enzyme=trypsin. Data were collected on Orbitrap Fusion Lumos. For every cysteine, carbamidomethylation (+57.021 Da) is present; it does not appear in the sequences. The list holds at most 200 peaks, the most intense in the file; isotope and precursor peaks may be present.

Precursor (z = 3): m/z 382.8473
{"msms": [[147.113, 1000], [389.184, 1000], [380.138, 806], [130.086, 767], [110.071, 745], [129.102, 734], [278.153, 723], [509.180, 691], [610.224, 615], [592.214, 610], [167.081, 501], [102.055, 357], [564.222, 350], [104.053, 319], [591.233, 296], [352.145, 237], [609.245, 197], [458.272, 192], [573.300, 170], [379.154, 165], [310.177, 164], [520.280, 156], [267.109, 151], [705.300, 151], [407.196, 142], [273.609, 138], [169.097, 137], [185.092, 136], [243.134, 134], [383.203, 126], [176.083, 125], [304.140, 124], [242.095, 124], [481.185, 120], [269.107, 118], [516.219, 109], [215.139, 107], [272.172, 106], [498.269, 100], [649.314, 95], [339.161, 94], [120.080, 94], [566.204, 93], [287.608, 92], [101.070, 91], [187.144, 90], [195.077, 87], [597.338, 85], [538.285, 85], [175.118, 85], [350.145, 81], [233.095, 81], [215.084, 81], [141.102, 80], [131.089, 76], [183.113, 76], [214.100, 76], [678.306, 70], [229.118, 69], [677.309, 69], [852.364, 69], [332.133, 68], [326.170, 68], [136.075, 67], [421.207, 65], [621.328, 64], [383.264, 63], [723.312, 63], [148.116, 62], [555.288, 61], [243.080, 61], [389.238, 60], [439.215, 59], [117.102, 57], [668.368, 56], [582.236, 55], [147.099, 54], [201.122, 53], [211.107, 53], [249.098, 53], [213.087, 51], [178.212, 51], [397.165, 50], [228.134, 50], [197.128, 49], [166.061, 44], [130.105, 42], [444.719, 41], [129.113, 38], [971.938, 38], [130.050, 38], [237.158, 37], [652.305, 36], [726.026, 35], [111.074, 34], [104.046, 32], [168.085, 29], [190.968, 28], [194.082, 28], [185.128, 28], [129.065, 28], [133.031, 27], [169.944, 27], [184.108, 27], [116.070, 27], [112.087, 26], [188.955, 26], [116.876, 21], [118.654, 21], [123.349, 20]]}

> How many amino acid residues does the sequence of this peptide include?
It has 9 residues.

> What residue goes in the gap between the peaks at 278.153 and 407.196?
Gap: 129.043 | Match: glutamate (E) | Residue mass: 129.043

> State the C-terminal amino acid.
That is lysine (K).

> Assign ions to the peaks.
147.11 y1, 278.15 y2, 407.20 y3, 520.28 y4, 621.33 y5, 397.17 b3, 129.10 y1-H2O, 130.09 y1-NH3, 389.18 y3-H2O, 242.10 b2-H2O, 243.08 b2-NH3, 379.15 b3-H2O, 380.14 b3-NH3, 509.18 b4-NH3, 609.25 b5-H2O, 610.22 b5-NH3, 723.31 b6-NH3, 101.07 a1, 187.14 TL-CO internal, 197.13 TL-H2O internal, 215.14 TL internal, 243.13 LE internal, 249.10 HE-H2O internal, 267.11 HE internal, 269.11 MH internal, 102.06 immonium E, 104.05 immonium M, 110.07 immonium H, 111.07 immonium H isotope, 131.09 y1-NH3 isotope, 148.12 y1 isotope

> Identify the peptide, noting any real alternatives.
- QMHETLEMK	99%